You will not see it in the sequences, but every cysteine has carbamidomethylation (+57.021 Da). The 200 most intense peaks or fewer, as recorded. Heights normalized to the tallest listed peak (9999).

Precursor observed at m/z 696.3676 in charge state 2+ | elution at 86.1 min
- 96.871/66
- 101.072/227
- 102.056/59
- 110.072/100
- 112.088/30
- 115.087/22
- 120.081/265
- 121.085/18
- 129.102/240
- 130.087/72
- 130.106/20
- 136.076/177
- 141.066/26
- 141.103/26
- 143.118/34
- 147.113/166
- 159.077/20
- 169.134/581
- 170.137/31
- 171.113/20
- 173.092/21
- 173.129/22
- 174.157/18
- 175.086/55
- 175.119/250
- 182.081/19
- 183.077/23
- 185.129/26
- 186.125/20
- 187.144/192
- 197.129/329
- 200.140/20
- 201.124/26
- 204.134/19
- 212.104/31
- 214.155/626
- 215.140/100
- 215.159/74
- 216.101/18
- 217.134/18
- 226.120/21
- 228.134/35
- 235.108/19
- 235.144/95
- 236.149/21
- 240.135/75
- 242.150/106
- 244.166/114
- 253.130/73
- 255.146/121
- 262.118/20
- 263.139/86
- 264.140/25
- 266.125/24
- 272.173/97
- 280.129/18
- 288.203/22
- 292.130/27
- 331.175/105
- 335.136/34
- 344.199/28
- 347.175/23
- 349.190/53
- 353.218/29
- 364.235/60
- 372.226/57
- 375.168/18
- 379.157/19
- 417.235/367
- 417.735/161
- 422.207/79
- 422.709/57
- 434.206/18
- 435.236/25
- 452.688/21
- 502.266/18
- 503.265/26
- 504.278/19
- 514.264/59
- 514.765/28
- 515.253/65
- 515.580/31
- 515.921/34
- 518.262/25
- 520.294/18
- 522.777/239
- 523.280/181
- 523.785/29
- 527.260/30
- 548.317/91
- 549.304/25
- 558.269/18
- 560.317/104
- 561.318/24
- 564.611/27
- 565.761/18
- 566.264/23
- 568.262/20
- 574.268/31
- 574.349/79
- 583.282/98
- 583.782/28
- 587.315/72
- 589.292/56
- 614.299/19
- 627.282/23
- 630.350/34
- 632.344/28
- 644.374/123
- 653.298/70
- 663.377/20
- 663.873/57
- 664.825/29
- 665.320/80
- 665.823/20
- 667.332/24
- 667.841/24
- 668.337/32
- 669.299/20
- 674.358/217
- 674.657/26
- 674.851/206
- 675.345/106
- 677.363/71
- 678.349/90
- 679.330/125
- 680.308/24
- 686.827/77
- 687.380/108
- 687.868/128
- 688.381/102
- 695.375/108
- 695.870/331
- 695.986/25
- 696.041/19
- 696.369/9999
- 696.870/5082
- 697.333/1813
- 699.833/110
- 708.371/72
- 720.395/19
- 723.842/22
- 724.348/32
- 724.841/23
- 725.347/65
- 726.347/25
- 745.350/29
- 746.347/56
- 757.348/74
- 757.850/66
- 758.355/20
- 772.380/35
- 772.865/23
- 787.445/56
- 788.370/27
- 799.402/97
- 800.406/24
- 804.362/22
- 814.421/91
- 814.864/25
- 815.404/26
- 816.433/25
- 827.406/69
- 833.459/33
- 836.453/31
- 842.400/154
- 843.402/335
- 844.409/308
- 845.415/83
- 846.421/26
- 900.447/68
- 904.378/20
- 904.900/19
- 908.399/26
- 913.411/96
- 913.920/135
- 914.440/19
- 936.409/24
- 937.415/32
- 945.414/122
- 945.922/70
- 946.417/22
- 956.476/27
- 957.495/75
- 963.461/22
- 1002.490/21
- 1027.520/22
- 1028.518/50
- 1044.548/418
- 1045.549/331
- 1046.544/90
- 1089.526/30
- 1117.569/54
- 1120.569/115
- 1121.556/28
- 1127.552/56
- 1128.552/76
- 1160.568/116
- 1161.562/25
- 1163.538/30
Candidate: TIASADREIYPR
Probability correct: 99%
Could also be: none found
PTMs: none | Molecular formula: C60H98N18O20 | Precursor error: +0.1 ppm | Explained intensity: 57% | Bond coverage: 7 of 11 | Neutral mass: 1390.721 Da | Order taken from the database: T1-I2, A3-D6
Interpreted peaks: 102.056 = imm(E), 112.088 = imm(R-NH3), 136.076 = imm(Y), 175.119 = y1, 187.144 = a2, 197.129 = b2-H2O, 215.140 = b2, 255.146 = y2-NH3, 272.173 = y2, 349.190 = b7-H2O++, 417.235 = y6++, 417.735 = y6++ M+1, 435.236 = y3, 514.264 = internal DREI, 548.317 = y4, 589.292 = y10++, 677.363 = y5, 687.868 = parent-NH3++, 696.369 = parent++, 696.870 = parent++ M+1, 816.433 = y6-NH3, 827.406 = b8-NH3, 833.459 = y6, 957.495 = b9, 1002.490 = y8-NH3, 1089.526 = y9-NH3, 1120.569 = b10, 1160.568 = y10-NH3

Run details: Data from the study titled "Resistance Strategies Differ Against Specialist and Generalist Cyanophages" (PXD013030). Sample details: organism: Synechococcus; treatment: cyanophage infection. Protease used: trypsin. Acquired on Q Exactive with HCD.